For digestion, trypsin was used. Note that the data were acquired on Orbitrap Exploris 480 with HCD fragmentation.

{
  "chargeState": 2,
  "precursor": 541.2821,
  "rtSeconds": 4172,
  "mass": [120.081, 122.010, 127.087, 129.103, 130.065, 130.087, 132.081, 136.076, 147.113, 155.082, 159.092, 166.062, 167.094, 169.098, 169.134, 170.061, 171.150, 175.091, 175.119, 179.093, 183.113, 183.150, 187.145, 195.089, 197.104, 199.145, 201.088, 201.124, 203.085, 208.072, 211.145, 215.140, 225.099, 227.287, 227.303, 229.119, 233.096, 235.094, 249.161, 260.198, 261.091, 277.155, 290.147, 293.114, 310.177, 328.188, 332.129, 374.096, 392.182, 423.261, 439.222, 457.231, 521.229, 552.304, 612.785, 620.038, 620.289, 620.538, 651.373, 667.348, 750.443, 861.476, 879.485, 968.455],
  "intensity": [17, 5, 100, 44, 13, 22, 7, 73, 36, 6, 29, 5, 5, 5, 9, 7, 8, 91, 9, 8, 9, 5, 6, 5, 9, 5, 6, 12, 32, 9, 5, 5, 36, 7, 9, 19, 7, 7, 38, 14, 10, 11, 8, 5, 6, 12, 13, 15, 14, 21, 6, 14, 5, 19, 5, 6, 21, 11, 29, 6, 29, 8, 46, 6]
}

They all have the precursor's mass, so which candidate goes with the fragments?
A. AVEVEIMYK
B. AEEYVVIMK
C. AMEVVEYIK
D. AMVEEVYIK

Option C: AMEVVEYIK.

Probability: 99%
Ions assigned: y1 +K = 147.113 | y2 +I = 260.198 | y3 +Y = 423.261 | y4 +E = 552.304 | y5 +V = 651.373 | y6 +V = 750.443 | y7 +E = 879.485 | b2 +AM = 203.085 | b3 +E = 332.129 | y1-H2O = 129.103 | y1-NH3 = 130.087 | y7-H2O = 861.476 | a2 = 175.091 | internal VV-CO = 171.150 | internal VV = 199.145 | internal EV-CO = 201.124 | internal EV = 229.119 | internal ME-CO = 233.096 | internal YI-CO = 249.161 | internal ME = 261.091 | internal YI = 277.155 | internal EY = 293.114 | internal EVV-H2O = 310.177 | internal EVV = 328.188 | internal VEY = 392.182 | internal EVVE = 457.231 | Imm-Y = 136.076